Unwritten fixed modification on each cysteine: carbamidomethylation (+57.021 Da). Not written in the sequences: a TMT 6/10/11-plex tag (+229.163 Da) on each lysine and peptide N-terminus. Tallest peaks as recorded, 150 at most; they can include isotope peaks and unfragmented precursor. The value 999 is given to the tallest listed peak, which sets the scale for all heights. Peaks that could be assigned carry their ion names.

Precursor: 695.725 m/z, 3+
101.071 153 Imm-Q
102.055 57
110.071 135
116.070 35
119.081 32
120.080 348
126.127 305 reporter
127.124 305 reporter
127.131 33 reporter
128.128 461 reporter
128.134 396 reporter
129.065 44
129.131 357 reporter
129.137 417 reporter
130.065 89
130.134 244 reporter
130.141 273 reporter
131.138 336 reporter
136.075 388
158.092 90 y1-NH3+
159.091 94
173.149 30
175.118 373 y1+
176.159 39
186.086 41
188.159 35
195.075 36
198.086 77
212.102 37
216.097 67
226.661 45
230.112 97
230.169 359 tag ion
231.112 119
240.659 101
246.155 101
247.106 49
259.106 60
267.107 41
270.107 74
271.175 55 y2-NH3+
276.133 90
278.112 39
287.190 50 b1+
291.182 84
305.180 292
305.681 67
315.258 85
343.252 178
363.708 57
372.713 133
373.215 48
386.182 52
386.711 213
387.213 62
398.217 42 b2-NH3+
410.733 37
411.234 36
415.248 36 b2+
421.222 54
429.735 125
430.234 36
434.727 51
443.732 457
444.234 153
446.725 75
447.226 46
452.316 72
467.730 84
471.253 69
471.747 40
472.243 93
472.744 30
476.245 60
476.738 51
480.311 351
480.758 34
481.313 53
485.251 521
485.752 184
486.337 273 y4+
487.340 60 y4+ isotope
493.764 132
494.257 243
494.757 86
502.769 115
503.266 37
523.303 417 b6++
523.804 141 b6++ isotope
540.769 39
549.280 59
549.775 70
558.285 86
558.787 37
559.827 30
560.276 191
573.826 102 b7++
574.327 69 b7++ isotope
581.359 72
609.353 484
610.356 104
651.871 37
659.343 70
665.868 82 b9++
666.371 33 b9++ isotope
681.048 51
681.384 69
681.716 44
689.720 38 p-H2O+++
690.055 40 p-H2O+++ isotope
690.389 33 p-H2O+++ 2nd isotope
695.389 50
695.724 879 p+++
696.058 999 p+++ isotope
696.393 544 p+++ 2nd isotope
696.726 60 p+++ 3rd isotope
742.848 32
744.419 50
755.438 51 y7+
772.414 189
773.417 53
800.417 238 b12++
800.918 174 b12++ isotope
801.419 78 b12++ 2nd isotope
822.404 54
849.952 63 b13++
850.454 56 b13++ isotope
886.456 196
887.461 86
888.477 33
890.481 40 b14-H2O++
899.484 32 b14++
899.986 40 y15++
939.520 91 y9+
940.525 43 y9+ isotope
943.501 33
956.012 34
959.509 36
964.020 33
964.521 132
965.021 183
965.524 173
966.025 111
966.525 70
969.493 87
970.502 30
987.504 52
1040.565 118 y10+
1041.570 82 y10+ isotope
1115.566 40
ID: GQTGKDTPSPGDVVLR, probability 99%
Modifications: only the fixed ones
Formula: C84[13C]8H155N23[15N]2O29
Explained intensity: 47%
Bonds covered: 9 of 15
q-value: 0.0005
Taxon: Mus musculus
Measured neutral mass: 2084.153 Da

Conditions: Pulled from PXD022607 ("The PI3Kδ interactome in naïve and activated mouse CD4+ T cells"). Sampled organism(s): Mus musculus. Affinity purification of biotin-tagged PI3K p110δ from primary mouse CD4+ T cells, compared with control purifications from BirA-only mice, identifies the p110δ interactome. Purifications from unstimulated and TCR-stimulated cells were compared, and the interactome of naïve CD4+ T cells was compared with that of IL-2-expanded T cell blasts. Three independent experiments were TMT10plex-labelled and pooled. Proteolysis was carried out with trypsin. Setup: Q Exactive Plus, HCD.